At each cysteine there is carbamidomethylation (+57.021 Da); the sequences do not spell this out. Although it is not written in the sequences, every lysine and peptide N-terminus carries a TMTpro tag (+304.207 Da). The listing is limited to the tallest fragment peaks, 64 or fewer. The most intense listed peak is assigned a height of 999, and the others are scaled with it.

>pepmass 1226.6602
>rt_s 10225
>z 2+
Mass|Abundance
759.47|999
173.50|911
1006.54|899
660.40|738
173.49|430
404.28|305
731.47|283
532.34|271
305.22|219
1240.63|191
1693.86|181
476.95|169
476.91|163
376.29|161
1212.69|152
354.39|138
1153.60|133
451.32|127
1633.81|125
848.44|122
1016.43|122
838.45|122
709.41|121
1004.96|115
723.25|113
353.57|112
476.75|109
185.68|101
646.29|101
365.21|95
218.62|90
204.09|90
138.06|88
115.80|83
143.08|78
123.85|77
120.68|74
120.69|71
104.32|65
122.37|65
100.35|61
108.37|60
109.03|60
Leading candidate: VQQVPENISFPAEEEK (almost certain)
Molecular formula: C97[13C]14H176N22[15N]4O35
Theoretical neutral mass: 2451.3143 Da
Backbone bonds with an ion: 10 of 15
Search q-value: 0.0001
Order not fixed by the main ion series: P5-I8, P11-A12
Peaks accounted for:
451.32,y1
709.41,y3
838.45,y4
1006.54,y6
1153.60,y7
1240.63,y8
1693.86,y12
404.28,b1
532.34,b2
660.40,b3
759.47,b4
1212.69,b8
376.29,a1
731.47,a4
305.22,cleaved tag

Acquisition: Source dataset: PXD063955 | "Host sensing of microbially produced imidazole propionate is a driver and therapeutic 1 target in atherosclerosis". Species of origin: Mus musculus. The protease here was trypsin. Data were collected with HCD fragmentation on Orbitrap Fusion.